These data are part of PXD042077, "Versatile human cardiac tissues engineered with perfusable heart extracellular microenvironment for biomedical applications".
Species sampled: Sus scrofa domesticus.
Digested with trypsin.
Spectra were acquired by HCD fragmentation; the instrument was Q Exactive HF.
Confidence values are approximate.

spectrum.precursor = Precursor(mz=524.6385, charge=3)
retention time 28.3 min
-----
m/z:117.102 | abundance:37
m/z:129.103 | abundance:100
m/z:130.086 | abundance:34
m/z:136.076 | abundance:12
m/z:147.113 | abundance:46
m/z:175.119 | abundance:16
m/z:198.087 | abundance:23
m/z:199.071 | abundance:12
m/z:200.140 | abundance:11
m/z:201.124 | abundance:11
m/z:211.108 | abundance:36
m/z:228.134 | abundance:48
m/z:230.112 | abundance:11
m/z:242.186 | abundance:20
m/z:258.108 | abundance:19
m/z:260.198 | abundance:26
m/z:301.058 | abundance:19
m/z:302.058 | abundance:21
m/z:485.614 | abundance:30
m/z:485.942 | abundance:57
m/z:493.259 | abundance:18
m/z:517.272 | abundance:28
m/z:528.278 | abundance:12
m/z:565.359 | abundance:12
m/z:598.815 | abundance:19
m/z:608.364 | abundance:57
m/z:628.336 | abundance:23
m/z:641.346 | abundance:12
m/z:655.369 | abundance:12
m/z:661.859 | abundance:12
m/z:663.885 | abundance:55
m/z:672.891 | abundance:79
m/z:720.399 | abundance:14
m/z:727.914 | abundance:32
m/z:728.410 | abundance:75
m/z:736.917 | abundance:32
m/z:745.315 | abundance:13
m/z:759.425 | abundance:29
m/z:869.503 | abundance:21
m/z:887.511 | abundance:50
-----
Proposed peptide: VQESLKKQEELLK - firm
Precursor mass error: +0.4 ppm
Cleavages seen: 7 of 12
Order taken from the database: S4-K6, Q8-L11
Assignments:
y1-H2O	129.103
y1-NH3	130.086
y1	147.113
a2	200.140
internal SL	201.124
b2-NH3	211.108
b2	228.134
internal QE-CO	230.112
y2-H2O	242.186
internal QE	258.108
y2	260.198
y10 2+	608.364
y11-H2O 2+	663.885
y11 2+	672.891
y12-H2O 2+	727.914
y12-NH3 2+	728.410
y12 2+	736.917
y6	759.425
y7-H2O	869.503
y7	887.511